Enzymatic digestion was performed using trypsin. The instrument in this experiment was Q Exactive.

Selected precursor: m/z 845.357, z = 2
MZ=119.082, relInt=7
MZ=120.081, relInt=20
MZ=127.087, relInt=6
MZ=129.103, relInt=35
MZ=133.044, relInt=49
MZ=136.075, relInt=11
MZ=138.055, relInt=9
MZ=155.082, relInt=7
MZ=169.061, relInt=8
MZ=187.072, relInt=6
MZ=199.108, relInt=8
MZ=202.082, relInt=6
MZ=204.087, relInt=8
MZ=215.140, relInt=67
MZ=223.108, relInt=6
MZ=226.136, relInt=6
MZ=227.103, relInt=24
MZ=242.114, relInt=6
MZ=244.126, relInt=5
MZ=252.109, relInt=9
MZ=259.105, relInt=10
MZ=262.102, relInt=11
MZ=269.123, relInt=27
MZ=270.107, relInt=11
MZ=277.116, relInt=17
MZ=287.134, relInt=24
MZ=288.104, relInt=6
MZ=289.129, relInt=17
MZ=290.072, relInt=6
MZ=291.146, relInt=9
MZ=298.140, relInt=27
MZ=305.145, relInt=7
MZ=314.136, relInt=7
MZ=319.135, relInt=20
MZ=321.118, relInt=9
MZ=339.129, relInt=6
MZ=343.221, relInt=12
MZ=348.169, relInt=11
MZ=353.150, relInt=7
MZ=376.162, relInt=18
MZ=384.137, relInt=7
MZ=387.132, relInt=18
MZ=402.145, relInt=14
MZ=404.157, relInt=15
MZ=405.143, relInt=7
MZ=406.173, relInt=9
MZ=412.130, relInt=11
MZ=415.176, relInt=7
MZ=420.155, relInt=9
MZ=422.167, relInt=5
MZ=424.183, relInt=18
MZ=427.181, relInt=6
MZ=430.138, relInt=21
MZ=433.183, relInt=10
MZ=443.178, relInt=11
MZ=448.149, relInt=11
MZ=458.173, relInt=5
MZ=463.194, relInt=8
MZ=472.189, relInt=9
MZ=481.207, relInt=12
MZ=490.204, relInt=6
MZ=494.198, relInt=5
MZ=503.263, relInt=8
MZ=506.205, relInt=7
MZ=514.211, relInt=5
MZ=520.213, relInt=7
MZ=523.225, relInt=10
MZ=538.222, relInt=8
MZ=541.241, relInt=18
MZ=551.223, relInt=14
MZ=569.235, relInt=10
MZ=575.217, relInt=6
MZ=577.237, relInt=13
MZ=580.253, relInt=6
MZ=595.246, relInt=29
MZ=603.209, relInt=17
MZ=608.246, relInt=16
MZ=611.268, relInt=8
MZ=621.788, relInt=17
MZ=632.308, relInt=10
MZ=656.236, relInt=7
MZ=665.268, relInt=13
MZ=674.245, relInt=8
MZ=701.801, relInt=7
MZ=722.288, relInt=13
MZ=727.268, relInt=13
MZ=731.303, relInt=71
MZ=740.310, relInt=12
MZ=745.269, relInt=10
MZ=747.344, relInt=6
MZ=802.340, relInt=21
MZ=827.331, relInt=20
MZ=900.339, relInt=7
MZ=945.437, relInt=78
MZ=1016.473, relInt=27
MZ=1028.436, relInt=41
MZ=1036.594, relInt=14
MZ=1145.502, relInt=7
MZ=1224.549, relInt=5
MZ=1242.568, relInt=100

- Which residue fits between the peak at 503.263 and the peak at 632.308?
  The peaks are 129.045 apart, matching glutamate (E) with residue mass 129.043.

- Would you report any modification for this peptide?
  Yes, specifically carbamidomethylation on C4 and carbamidomethylation on C12.

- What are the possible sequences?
  EGTC[Carbamidomethyl]PEAPTDEC[Carbamidomethyl]KPV
Confidence: very high

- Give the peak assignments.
  133.044 (Imm-C(cam)), 169.061 (b2-H2O), 187.072 (b2), 215.140 (y2), 270.107 (b3-H2O), 298.140 (internal PEA), 314.136 (internal PTD), 387.132 (internal C[Carbamidomethyl]PE), 420.155 (a4), 430.138 (b4-H2O), 443.178 (internal PTDE), 448.149 (b4), 458.173 (internal C[Carbamidomethyl]PEA), 503.263 (y4), 603.209 (internal PTDEC[Carbamidomethyl]), 611.268 (internal PEAPTD), 621.788 (y11 2+), 632.308 (y5), 656.236 (b6-H2O), 674.245 (b6), 701.801 (y12 2+), 727.268 (b7-H2O), 731.303 (internal PTDEC[Carbamidomethyl]K), 945.437 (y8), 1016.473 (y9), 1224.549 (y11-H2O), 1242.568 (y11)

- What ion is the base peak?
  Peak at m/z 1242.568, assigned y11: the last 11 residues (PEAPTDECKPV), charge 1+.

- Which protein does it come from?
  Serotransferrin (TF, P02787), residues 347 to 361.

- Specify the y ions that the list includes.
  y2, y4, y5, y8, y9, y11 and y12.

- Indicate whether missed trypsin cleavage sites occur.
  Count: 0.